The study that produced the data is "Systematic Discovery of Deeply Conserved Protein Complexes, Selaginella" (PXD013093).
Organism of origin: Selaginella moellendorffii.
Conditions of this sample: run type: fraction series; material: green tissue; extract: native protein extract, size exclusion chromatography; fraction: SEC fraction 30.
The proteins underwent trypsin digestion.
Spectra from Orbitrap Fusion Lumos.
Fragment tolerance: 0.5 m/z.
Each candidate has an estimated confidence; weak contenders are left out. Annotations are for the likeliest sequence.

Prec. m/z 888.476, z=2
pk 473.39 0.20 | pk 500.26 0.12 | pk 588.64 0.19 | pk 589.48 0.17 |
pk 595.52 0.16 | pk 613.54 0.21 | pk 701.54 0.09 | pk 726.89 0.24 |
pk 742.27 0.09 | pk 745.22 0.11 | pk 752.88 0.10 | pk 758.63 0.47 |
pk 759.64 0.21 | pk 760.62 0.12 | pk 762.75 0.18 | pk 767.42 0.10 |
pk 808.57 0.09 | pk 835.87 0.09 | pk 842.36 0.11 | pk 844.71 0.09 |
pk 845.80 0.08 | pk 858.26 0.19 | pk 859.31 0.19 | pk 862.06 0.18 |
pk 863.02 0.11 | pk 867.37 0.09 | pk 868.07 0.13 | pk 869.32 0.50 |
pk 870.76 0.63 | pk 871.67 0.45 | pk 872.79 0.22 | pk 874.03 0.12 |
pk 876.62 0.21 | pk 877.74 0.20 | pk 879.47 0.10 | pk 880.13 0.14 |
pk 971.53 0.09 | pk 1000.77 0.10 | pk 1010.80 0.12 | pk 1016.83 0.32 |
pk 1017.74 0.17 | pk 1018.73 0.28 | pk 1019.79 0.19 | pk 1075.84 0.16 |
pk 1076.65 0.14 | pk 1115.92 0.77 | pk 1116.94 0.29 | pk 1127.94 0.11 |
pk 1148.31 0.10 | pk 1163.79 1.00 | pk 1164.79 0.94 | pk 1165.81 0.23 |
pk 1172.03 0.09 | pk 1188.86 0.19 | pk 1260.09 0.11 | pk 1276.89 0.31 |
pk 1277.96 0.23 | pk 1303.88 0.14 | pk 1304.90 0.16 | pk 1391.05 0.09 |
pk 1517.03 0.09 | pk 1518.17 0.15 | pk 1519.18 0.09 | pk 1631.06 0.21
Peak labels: 1163.79 = y10+, 758.63 = y7+, 1016.83 = y9+, 1276.89 = y11+, 1018.73 = b9+, 1277.96 = y11+ isotope, 613.54 = b6+, 759.64 = y7+ isotope, 473.39 = y4+, 1188.86 = b11+, 1019.79 = b9+ isotope, 588.64 = y5+, 1017.74 = y9+ isotope, 1075.84 = b10+, 595.52 = b6-H2O+, 1076.65 = b10+ isotope, 1303.88 = b12+, 760.62 = b7+, 1000.77 = b9-H2O+, 1517.03 = b14+, 701.54 = y6+
Candidate peptides: {"ASLDLIFEEGLDNVIK": 0.99}
Mods: none; Elemental formula: C80H130N18O27; Monoisotopic mass: 1774.9353 Da; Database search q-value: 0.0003